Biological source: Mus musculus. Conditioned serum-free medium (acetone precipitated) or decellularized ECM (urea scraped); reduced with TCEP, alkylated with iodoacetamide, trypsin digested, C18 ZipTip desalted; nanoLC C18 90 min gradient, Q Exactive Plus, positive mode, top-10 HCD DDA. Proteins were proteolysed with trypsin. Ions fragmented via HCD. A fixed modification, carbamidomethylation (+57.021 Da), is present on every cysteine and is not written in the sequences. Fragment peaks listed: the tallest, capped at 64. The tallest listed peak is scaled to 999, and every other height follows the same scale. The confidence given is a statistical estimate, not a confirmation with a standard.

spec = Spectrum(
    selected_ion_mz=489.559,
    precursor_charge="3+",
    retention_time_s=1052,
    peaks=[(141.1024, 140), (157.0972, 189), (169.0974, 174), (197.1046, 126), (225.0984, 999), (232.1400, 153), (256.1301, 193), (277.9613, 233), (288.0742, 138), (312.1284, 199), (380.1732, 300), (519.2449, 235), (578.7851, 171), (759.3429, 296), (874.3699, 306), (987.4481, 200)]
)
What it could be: {"SHSPALDSDSHTGR": "90%"}
Calculated mass: 1465.6546 Da; Intensity explained: 76%; Bond coverage: 6 of 13; Protein's organism: Mus musculus; Precursor neutral mass: 1465.655 Da
Explained peaks: y_2 +GR 232.1400, y_7 759.3429, y_7++ 380.1732, y_8 +D 874.3699, y_9 +L 987.4481, b_2 +SH 225.0984, b_3 +S 312.1284, a_2 197.1046, internal-PA-CO 141.1024, internal-PA 169.0974, internal-SPA 256.1301